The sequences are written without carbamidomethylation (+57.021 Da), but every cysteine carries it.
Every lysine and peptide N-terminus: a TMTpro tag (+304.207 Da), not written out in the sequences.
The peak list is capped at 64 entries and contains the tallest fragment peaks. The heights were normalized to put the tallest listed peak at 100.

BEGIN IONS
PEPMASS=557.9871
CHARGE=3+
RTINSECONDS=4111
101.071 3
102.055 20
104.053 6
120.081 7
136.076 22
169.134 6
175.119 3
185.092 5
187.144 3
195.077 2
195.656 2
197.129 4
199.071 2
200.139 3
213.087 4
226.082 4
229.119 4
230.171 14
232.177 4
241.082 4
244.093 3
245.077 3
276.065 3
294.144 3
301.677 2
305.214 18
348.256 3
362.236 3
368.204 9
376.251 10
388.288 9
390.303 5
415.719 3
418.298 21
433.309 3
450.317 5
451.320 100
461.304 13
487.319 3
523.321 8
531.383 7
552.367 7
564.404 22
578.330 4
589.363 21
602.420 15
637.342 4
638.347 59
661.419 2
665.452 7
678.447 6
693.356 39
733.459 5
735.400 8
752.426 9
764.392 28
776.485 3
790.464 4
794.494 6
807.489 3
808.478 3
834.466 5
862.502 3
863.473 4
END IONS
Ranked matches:
#1 LLAMEEETK | 99%
Modified residues: only the fixed ones; Theoretical neutral mass: 1670.9410 Da; Precursor mass error: -0.9 ppm; Share of listed intensity explained: 34%; Bonds covered: 7 of 8
Explained peaks: 451.320 (y1) | 418.298 (b1) | 102.055 (E immonium) | 305.214 (intact tag) | 602.420 (b3) | 531.383 (b2) | 552.367 (y2) | 104.053 (M immonium) | 733.459 (b4) | 390.303 (a1) | 862.502 (b5) | 433.309 (y1-H2O)

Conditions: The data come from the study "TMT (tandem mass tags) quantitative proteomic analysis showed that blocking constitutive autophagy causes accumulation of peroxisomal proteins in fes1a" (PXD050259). Sampled organism(s): Arabidopsis thaliana. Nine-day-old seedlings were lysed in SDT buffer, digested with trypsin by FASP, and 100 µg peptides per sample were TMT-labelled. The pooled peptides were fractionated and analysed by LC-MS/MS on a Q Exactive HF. Sample details: material: seedlings; medium: MS solid medium. Protein digestion was performed with trypsin. Spectra were acquired by HCD fragmentation; the instrument was Q Exactive HF.